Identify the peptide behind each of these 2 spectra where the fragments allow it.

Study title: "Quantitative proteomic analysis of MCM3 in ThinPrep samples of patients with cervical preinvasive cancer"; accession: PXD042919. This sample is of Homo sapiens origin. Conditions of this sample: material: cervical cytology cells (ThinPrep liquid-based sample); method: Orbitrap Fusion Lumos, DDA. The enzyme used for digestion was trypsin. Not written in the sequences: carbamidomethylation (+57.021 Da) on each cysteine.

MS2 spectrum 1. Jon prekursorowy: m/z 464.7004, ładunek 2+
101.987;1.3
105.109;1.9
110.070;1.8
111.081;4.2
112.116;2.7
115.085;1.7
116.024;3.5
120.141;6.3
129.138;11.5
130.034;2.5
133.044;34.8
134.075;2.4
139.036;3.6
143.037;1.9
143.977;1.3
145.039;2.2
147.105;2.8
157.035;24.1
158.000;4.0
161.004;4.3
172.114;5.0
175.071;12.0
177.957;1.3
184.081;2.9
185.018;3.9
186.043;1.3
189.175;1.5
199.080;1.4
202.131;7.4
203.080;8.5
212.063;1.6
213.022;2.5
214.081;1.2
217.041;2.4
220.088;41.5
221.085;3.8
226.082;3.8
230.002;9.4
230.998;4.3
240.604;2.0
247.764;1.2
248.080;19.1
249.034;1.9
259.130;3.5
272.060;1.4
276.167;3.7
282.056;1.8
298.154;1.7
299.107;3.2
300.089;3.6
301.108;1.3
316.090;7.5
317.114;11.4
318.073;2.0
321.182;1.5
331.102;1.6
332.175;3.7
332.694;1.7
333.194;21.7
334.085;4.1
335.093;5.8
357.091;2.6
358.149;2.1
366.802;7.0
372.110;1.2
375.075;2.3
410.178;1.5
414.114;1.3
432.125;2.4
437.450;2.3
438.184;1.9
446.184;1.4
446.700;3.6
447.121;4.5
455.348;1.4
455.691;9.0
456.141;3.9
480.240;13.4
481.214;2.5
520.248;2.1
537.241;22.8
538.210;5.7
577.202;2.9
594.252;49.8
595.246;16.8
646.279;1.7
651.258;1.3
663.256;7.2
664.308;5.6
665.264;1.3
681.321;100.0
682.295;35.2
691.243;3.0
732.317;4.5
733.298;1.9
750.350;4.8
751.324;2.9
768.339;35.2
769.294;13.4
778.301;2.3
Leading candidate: CSSGGFGSR(me)
Estimated probability: 85%
Could also be: another sequence or form (15%)
Theoretical neutral mass: 927.3869 Da; Explained intensity: 35%
Explained peaks: 276.167: y2 +SR(me); 333.194: y3 +G; 480.240: y4 +F; 681.321: y7 +SGG; 768.339: y8 +S; 335.093: b3 +CSS; 172.114: y1-17; 259.130: y2-17; 520.248: y5-17; 664.308: y7-17; 332.175: y7-18^2; 750.350: y8-18; 751.324: y8-17; 133.044: a1; 455.691: p-18^2

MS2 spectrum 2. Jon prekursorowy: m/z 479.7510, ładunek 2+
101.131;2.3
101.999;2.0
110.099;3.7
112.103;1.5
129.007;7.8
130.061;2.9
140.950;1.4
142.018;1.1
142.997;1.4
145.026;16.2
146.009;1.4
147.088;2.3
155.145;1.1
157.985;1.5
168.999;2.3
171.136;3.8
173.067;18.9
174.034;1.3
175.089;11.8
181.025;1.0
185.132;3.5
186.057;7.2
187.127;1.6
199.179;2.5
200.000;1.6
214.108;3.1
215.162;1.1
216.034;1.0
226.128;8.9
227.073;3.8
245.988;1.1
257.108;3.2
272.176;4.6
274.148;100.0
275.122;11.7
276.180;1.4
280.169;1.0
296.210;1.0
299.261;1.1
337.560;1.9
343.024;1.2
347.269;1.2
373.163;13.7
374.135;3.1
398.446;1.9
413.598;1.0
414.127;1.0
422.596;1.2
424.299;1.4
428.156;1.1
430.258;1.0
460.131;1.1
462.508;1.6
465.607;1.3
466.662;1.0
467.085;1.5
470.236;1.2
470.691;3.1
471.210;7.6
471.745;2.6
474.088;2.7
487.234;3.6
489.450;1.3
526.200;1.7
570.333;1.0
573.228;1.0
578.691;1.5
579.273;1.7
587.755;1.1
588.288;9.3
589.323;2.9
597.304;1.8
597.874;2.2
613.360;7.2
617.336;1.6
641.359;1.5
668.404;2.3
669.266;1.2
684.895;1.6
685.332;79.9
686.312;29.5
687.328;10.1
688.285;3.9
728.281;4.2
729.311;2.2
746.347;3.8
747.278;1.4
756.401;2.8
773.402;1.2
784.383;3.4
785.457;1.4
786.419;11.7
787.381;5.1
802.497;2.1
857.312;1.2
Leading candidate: ATTQSPTPR
Estimated probability: 50%
Could also be: GDSGGPLVTR (10%); another sequence or form (40%)
The evidence is split between these peptides.
Explained peaks under the best match: 272.176: y2 +PR; 786.419: y7; 274.148: b3 +ATT; 687.328: b7; 784.383: b8 +P; 471.210: b5-18; 756.401: a8